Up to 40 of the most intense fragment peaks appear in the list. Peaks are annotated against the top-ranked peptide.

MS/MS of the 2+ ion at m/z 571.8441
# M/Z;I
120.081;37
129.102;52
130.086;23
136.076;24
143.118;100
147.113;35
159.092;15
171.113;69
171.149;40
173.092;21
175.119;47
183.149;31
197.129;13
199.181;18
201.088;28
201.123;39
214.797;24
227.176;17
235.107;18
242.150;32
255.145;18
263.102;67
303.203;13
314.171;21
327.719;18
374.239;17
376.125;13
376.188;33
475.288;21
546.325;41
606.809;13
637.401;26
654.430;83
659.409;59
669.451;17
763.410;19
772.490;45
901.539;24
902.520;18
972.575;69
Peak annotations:
  129.102 y1-H2O
  130.086 y1-NH3
  143.118 a2
  147.113 y1
  171.113 b2
  173.092 int AT
  199.181 int LL-CO
  201.088 int AE
  227.176 int LL
  242.150 b3
  303.203 y3
  314.171 int AEL
  374.239 y4
  475.288 y5
  546.325 y6
  659.409 y7
  772.490 y8
  901.539 y9
  972.575 y10
Suggested sequence: AVAELLATAGVK
Match confidence: high
Close rivals: none found
Mods: none
Elemental formula: C51H91N13O16
Calculated monoisotopic mass: 1141.6707 Da
Matched intensity: 54%
Measured neutral mass: 1141.674 Da
Stretches of unproven order: A1-V2, G10-V11

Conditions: Proteins were subjected to digestion with trypsin. Acquisition: HCD on Q Exactive HF.